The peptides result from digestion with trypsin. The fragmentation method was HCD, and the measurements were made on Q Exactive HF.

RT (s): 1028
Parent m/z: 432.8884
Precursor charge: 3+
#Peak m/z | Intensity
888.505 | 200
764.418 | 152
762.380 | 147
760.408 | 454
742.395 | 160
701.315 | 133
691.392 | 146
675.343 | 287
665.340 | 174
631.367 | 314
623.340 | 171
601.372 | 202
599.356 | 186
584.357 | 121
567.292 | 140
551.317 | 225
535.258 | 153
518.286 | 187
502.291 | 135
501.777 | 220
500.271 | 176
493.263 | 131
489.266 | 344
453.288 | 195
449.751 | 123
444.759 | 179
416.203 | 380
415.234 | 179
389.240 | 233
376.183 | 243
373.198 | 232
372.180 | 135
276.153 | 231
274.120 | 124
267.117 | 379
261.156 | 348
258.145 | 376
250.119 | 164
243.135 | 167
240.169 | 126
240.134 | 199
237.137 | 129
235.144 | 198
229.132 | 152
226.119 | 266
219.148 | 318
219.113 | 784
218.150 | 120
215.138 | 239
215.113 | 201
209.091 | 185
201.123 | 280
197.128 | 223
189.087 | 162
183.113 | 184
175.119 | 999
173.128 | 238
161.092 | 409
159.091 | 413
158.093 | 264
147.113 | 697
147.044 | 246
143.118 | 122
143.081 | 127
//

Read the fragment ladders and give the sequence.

Taking the precursor at m/z 432.8884 with its charge of 3+, we get a neutral mass of 1295.643 Da.

In the y series, reading runs from the C-terminus and begins at water plus a proton (19.018):
y1 147.113: +128.095 = K
y2 276.153: +129.040 = E
y3 389.240: +113.087 = L/I
y4 518.286: +129.046 = E
y5 631.367: +113.081 = L/I
y6 760.408: +129.041 = E
y7 888.505: +128.097 = K
The whole peptide (MH+) lies 408.15 above the last y ion, matching residues not identified by this step

Sequence with mass gaps: [gap 408.15]KELELEK. Leu and Ile weigh the same, so both are written L.

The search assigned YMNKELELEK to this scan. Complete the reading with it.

408.15 = YMN (calculated 408.147)
The whole peptide comes to 1295.643 Da, against 1295.643 measured.

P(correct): 0.99
Annotation: 147.113 = y1; 258.145 = y2-H2O; 267.117 = a2; 276.153 = y2; 389.240 = y3; 444.759 = y7²⁺; 493.263 = y8-NH3²⁺; 500.271 = y4-H2O; 501.777 = y8²⁺; 518.286 = y4; 567.292 = y9²⁺; 631.367 = y5; 742.395 = y6-H2O; 760.408 = y6; 888.505 = y7